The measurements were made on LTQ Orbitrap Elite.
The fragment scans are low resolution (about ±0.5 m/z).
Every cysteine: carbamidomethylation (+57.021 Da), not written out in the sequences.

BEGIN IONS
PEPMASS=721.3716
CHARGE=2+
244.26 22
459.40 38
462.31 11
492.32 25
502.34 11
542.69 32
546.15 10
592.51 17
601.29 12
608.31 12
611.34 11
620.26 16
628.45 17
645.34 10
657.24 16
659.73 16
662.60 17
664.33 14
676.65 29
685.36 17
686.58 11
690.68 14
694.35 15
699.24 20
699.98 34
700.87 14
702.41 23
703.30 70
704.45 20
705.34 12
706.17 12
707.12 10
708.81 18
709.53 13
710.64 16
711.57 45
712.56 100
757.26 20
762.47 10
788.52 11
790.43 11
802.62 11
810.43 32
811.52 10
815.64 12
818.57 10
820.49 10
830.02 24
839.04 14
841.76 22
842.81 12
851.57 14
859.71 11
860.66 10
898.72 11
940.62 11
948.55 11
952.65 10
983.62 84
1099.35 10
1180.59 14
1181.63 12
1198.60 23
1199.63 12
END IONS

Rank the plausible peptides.
[-17.0265]-QFVTPADVVSGNPK
Est. probability: 0.99
Alternatives: none

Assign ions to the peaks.
mz,ion
244.26,y2
502.34,y5
601.29,y6
815.64,y8
983.62,y10
492.32,y10++
542.69,y11++
592.51,y12++
459.40,b4
940.62,b9
1198.60,b12
1180.59,b12-H2O
712.56,prec-H2O++
1199.63,b12 M+1

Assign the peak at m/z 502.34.
Peak m/z 502.34 -> y5: the last 5 residues (SGNPK), charge 1+.

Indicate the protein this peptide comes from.
Plastin-1 (Pls1, Q3V0K9), residues 350 to 363 (other genes whose proteins hold it: 1).